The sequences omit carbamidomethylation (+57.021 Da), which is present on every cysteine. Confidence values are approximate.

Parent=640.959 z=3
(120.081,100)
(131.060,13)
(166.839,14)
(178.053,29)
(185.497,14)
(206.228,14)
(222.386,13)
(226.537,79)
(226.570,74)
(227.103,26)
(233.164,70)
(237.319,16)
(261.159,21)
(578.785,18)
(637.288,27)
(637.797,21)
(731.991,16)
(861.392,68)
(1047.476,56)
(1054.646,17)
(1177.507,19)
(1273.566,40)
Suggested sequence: LFDSANPEWSGNYHQR
Est. probability: 0.90
Matched intensity: 53%; Backbone bonds with an ion: 4 of 15; Protein match: CotH protein (Ferpe_1819, H9UEC7); Position in protein: 155-170; Species: Fervidobacterium pennivorans; Measured neutral mass: 1919.855 Da
Matched peaks:
- immonium F, 120.081
- internal PE, 227.103
- a2, 233.164
- b2, 261.159
- y10 2+, 637.288
- y7, 861.392
- y8, 1047.476
- y10, 1273.566

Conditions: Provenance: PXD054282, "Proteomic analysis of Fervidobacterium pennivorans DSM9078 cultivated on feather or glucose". Organism: Fervidobacterium pennivorans DSM 9078. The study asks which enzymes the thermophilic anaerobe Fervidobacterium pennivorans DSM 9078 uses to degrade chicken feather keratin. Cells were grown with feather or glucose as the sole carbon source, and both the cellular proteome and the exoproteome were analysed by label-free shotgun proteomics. Proteins were subjected to digestion with trypsin. Instrument: Orbitrap Exploris 480.